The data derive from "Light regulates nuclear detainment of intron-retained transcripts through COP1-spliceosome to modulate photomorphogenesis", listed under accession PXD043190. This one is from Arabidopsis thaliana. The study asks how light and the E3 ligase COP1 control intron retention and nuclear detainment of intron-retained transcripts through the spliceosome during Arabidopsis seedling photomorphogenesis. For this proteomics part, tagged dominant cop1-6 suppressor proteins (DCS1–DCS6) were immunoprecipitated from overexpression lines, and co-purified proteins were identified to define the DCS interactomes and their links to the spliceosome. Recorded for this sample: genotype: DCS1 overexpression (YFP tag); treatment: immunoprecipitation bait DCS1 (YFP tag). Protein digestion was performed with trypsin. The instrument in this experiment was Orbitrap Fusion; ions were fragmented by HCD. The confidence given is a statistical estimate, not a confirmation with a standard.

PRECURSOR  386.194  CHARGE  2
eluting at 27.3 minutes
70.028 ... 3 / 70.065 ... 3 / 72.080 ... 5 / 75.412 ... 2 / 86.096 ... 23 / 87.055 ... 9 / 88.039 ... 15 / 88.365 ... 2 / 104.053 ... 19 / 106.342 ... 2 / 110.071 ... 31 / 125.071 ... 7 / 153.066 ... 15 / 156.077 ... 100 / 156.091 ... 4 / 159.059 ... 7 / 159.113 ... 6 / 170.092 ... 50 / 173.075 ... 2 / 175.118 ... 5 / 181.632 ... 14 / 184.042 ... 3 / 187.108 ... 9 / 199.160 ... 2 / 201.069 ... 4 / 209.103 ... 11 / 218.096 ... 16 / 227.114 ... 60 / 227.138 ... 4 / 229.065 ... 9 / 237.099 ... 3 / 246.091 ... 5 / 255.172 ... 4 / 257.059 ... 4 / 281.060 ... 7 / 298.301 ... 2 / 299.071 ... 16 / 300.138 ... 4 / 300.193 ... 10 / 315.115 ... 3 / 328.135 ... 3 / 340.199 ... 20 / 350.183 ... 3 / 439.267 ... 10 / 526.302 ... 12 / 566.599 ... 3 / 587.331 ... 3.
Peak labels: 72.080 = immonium V | 86.096 = immonium L/I | 87.055 = a_1 | 104.053 = immonium M | 110.071 = immonium H | 156.077 = y_1 | 159.113 = internal SV-CO | 187.108 = internal SV | 209.103 = y_2-H2O | 218.096 = a_2 | 227.114 = y_2 | 229.065 = b_2-NH3 | 246.091 = b_2 | 300.193 = internal SVI | 315.115 = b_3-H2O | 340.199 = y_3 | 439.267 = y_4 | 526.302 = y_5
Best match: NMSVIAH
Confidence: secure, 98%
Could also be: none in contention
Elemental formula: C32H54N10O10S
Theoretical neutral mass: 770.3745 Da
Matched intensity: 64%
Stretches of unproven order: N1-M2